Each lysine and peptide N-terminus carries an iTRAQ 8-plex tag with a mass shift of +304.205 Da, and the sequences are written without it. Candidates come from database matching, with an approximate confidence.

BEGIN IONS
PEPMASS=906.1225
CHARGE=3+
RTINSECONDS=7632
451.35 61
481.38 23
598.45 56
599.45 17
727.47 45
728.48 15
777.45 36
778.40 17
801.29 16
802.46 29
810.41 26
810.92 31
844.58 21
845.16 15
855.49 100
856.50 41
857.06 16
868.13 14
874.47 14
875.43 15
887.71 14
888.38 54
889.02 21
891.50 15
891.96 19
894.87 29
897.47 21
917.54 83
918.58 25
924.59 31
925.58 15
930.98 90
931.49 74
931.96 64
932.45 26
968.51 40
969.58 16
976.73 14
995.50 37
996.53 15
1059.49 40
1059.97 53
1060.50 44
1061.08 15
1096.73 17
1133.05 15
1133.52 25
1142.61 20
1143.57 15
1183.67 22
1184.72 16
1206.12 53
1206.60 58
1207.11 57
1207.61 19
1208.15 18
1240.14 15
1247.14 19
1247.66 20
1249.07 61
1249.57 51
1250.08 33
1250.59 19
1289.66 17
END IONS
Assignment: ATSNVFAM[+15.9949]FDQSQIQEFK at M+1 [tentative]; ATSN[+0.9840]VFAM[+15.9949]FDQSQIQEFK [speculative]; ATSNVFAM[+15.9949]FDQ[+0.9840]SQIQEFK [speculative]
Explained peaks (first sequence): 451.35 y1 +K, 598.45 y2 +F, 727.47 y3 +E, 855.49 y4 +Q, 968.51 y5 +I, 1096.73 y6 +Q, 1183.67 y7 +S, 777.45 b5, 924.59 b6 +F, 1142.61 b8 +AM[+15.9949], 1289.66 b9 +F, 810.41 b12 2+ +DQS, 874.47 b13 2+ +Q, 930.98 b14 2+ +I, 1059.97 b16 2+ +QE, 1133.52 b17 2+ +F, 599.45 y2 isotope, 728.48 y3 isotope, 778.40 b5 isotope, 856.50 y4 isotope, 925.58 b6 isotope, 969.58 y5 isotope, 1143.57 b8 isotope, 1184.72 y7 isotope

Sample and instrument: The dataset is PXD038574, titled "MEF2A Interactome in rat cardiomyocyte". The biological material was derived from Rattus norvegicus. Conditions of this sample: strain: Sprague Dawley; material: primary neonatal cardiomyocytes; treatment: anti-Flag immunoprecipitation; medium: DMEM/F12 with 10% fetal bovine serum; mixed conditions: 3 Flag-MEF2A transfected and 3 non-transfected control IPs. The peptides result from digestion with trypsin. The fragmentation method was CID, and the measurements were made on Orbitrap Fusion. Low-resolution MS/MS; allow 0.5 m/z on fragment masses.